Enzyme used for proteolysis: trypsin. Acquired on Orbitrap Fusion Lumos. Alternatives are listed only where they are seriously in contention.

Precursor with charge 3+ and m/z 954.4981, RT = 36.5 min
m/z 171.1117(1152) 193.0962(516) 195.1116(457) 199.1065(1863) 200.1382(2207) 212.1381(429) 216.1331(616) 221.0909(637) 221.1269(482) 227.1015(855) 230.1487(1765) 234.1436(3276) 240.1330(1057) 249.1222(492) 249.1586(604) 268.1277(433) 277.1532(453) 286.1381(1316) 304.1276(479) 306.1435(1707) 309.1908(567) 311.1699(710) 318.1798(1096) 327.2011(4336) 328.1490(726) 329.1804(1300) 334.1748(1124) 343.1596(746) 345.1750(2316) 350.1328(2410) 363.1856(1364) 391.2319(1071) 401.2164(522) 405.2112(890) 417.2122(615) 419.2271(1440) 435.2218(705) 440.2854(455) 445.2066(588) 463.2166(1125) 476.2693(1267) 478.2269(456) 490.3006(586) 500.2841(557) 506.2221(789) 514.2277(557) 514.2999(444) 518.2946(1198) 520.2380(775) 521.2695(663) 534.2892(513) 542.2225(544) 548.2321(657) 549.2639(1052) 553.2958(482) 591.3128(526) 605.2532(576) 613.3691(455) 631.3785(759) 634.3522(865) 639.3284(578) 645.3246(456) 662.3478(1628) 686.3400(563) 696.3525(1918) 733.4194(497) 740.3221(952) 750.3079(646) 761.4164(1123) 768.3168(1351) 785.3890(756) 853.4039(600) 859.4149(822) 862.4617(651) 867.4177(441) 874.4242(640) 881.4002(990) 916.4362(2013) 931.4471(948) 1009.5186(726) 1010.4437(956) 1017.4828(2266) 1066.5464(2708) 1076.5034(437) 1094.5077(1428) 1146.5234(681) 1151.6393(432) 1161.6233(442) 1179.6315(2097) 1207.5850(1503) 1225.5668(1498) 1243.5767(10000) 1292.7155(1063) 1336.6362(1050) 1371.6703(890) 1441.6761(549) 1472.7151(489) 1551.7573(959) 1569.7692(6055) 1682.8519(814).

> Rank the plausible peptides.
AKEGYIVTFGIIPTKPETGYGYIESK
Confidence in the match: 99%
Runners-up: n/a

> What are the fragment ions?
171.1117 int. GI; 193.0962 int. GY-CO; 199.1065 int. PT; 200.1382 b2; 212.1381 int. TK-H2O; 216.1331 y2-H2O; 221.0909 int. GY; 221.1269 int. TF-CO; 227.1015 int. PE; 230.1487 int. TK; 234.1436 y2; 249.1222 int. TF; 249.1586 int. YI-CO; 277.1532 int. YI; 306.1435 int. TFG; 309.1908 int. PTK-H2O; 311.1699 b3-H2O; 318.1798 int. FGI; 327.2011 int. PTK; 328.1490 int. PET; 329.1804 b3; 334.1748 int. GYI; 345.1750 y3-H2O; 350.1328 int. EGY; 363.1856 y3; 405.2112 int. VTFG; 419.2271 int. TFGI; 440.2854 int. IPTK; 463.2166 int. EGYI; 476.2693 y4; 478.2269 int. KEGY; 521.2695 a5; 548.2321 int. PETGY; 549.2639 b5; 553.2958 int. PTKPE; 605.2532 int. PETGYG; 634.3522 a6; 639.3284 y5; 645.3246 b6-NH3; 662.3478 b6; 686.3400 y12²⁺; 696.3525 y6; 733.4194 a7; 761.4164 b7; 785.3890 y14²⁺; 859.4149 y7; 862.4617 b8; 916.4362 y8; 1017.4828 y9; 1066.5464 b10; 1146.5234 y10; 1151.6393 a11; 1161.6233 b11-H2O; 1179.6315 b11; 1225.5668 y11-H2O; 1243.5767 y11; 1292.7155 b12; 1371.6703 y12; 1472.7151 y13; 1551.7573 y14-H2O; 1569.7692 y14; 1682.8519 y15

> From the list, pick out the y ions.
y2, y3, y4, y5, y6, y7, y8, y9, y10, y11, y12, y13, y14 and y15.